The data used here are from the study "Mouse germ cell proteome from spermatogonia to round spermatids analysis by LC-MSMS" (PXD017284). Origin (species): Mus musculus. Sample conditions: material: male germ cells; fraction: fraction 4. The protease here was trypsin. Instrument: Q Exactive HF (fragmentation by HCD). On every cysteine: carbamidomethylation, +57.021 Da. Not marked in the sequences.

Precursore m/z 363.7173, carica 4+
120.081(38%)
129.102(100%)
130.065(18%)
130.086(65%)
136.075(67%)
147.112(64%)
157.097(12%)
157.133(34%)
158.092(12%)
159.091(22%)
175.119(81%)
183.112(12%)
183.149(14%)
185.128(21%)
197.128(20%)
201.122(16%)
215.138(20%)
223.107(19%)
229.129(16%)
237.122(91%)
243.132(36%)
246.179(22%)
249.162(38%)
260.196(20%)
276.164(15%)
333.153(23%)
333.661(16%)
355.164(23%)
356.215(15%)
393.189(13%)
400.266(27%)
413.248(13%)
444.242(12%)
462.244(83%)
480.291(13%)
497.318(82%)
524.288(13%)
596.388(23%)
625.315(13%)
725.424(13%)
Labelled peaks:
158.092 y1-NH3
175.119 y1
249.162 y4^2
400.266 y3
444.242 b4
480.291 y4-NH3
497.318 y4
596.388 y5
725.424 y6
Rank 1: LKSDVALEVPPKR
Estimated probability: 99%
Alternatives: none
Modified residues: none
Elemental formula: C65H114N18O19
Theoretical neutral mass: 1450.8508 Da
Mass error: -7.3 ppm
Share of listed intensity explained: 24%
Backbone bonds with an ion: 6 of 12
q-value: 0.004
Protein: Lymphocyte-specific helicase (Hells, Q60848)
Protein positions: 435-447
Protein's organism: Mus musculus